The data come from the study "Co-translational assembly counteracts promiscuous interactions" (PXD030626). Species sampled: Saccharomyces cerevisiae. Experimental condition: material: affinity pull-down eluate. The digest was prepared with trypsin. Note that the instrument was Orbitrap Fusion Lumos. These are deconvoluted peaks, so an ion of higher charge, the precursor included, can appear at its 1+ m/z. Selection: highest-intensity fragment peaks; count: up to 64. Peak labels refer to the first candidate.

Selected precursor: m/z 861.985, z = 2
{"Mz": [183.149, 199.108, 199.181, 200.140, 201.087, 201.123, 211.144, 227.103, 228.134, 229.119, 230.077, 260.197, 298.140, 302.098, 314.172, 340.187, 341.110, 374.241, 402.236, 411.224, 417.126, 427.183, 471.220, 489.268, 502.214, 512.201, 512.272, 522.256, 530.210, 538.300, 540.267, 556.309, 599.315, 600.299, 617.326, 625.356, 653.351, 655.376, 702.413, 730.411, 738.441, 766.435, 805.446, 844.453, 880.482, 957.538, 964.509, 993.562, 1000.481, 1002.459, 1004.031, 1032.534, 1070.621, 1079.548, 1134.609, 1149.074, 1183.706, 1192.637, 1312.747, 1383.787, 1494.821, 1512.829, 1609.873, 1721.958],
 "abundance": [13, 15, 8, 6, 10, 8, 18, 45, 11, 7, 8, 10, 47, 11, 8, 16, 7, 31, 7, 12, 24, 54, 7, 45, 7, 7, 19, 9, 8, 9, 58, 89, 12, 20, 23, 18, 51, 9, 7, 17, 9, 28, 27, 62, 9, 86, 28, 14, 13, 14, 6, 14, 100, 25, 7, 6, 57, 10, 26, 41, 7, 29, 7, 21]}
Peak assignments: 260.197 is y2, 374.241 is y3, 489.268 is y4, 617.326 is y5, 730.411 is y6, 844.453 is y7, 957.538 is y8, 1070.621 is y9, 1183.706 is y10, 1312.747 is y11, 1383.787 is y12, 1512.829 is y13, 1609.873 is y14, 805.446 is y14(2+), 211.144 is b2, 340.187 is b3, 411.224 is b4, 540.267 is b5, 653.351 is b6, 766.435 is b7, 993.562 is b9, 600.299 is y5-NH3, 1494.821 is y13-H2O, 522.256 is b5-H2O, 183.149 is a2, 512.272 is a5, 625.356 is a6, 738.441 is a7, 199.108 is int PE-CO, 200.140 is int LN-CO, 201.087 is int EA, 227.103 is int PE, 228.134 is int LN, 230.077 is int N(+0.98)N, 298.140 is int PEA, 314.172 is int AEI, 427.183 is int PEAE, 471.220 is int NIQN(+0.98)
Match: IPEAEILLNIQN(+0.98)NIK
Estimated probability: 0.98
Elemental formula: C77H131N19O25 | Share of listed intensity explained: 74% | Cleavages seen: 13 of 14 | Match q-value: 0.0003 | Source protein: Nucleoporin NUP159 (NUP159, P40477) | Organism: Saccharomyces cerevisiae | Residues whose order the peaks leave open: I14-K15